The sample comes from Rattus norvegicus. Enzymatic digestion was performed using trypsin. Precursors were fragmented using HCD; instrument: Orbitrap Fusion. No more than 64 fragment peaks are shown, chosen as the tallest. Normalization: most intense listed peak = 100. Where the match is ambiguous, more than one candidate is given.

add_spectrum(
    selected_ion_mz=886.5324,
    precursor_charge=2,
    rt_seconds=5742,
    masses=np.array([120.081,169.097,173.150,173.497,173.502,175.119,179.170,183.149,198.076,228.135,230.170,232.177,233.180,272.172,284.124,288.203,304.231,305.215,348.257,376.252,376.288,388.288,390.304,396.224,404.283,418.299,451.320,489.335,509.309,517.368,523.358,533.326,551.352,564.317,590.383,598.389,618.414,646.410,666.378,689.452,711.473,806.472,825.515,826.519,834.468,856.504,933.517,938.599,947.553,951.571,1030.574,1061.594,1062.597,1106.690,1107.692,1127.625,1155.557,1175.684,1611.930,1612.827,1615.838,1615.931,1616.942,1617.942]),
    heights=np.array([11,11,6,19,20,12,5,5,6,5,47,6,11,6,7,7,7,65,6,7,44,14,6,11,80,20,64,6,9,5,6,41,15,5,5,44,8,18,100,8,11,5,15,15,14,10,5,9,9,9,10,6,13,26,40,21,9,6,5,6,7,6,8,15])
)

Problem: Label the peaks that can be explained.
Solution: 120.081 F immonium; 169.097 internal PA; 228.135 internal LN; 284.124 internal DPA; 305.215 cleaved tag; 376.288 a1; 396.224 internal PALN; 404.283 b1; 451.320 y1; 509.309 internal PALNL; 523.358 a2; 551.352 b2; 598.389 y2; 666.378 b3; 711.473 y3; 806.472 a5; 825.515 y4; 826.519 y4 iso1; 834.468 b5; 938.599 y5; 947.553 b6; 1061.594 b7; 1106.690 y7

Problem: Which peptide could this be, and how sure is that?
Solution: {"[TMTpro]-VFDPALNLFK[TMTpro]": "99%"}
Probably co-isolated: [TMTpro]-LDLPPGFMFK[TMTpro], 2+, precursor 887.02. Ions: 533.326 b2; 646.410 b3; 933.517 y5; 1030.574 y6; 1127.625 y7